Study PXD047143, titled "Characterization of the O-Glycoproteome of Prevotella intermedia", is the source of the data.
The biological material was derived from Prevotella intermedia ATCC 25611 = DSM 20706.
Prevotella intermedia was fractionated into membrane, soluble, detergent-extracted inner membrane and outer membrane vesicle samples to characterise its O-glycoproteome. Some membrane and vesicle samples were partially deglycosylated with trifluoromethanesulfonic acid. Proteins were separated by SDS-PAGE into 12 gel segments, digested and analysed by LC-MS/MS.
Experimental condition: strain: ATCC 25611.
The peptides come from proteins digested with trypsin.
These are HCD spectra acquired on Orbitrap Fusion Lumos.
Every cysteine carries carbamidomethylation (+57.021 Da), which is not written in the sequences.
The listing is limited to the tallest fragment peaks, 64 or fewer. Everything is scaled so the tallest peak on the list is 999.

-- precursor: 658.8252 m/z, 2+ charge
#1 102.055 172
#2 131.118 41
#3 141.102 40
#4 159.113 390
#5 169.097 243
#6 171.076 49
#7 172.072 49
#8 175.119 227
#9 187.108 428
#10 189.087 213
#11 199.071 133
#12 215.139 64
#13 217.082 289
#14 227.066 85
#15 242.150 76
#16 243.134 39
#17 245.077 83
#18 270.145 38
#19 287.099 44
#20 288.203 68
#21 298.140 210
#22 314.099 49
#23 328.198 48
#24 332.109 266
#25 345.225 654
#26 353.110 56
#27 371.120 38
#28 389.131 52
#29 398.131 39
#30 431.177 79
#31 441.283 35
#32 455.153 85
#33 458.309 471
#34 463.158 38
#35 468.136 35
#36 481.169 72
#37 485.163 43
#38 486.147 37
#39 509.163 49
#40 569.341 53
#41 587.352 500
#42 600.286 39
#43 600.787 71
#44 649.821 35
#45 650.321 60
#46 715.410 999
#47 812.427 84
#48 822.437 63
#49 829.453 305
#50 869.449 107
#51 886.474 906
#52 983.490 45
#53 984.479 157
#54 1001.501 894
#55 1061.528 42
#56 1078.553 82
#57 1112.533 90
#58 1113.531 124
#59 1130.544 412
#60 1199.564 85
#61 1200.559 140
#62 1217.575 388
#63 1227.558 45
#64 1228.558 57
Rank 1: VSEDGNGAEIGLR
Estimated probability: 0.99
Also possible: -
Modified residues: none; Calculated monoisotopic mass: 1315.6368 Da; Mass error: -0.7 ppm; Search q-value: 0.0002; Observed mass: 1315.636 Da; Residues the ladder does not order: G7-A8
Assigned peaks: 102.055: immonium E, 159.113: a2, 169.097: b2-H2O, 172.072: GN internal, 175.119: y1, 187.108: b2, 189.087: SE-CO internal, 199.071: SE-H2O internal, 215.139: EI-CO internal, 217.082: SE internal, 227.066: ED-H2O internal, 243.134: EI internal, 245.077: ED internal, 287.099: DGN internal, 288.203: y2, 298.140: b3-H2O, 314.099: SED-H2O internal, 328.198: y3-NH3, 332.109: SED internal, 345.225: y3, 389.131: SEDG internal, 431.177: b4, 441.283: y4-NH3, 458.309: y4, 569.341: y5-H2O, 587.352: y5, 600.286: y12-H2O++, 649.821: p-H2O++, 715.410: y7, 812.427: y8-NH3, 829.453: y8, 869.449: y9-NH3, 886.474: y9, 983.490: y10-H2O, 984.479: y10-NH3, 1001.501: y10, 1112.533: y11-H2O, 1113.531: y11-H2O 13C, 1130.544: y11, 1199.564: y12-H2O, 1200.559: y12-NH3, 1217.575: y12